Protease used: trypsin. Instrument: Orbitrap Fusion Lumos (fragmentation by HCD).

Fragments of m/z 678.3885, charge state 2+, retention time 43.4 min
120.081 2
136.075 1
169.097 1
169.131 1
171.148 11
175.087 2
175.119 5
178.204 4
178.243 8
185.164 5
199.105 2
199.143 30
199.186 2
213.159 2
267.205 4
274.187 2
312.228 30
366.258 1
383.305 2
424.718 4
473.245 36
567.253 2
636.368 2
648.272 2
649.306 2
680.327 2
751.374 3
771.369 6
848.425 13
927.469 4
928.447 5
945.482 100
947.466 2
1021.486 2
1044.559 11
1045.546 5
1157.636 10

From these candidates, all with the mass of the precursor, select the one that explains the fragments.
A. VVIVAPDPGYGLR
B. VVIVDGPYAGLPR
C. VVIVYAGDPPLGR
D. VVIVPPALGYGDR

Final answer: D, VVIVPPALGYGDR.

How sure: confident, 99%
Peaks accounted for:
imm. Y	136.075
int(PA)	169.097
a(2)+	171.148
y(1)+	175.119
int(VI-CO)	185.164
b(2)+	199.143
int(VI)	213.159
b(3)+	312.228
y(8)++	424.718
y(9)++	473.245
y(5)+	567.253
y(6)+	680.327
y(7)+	751.374
y(8)+	848.425
y(9)-H2O+	927.469
y(9)-NH3+	928.447
y(9)+	945.482
y(10)+	1044.559
y(11)+	1157.636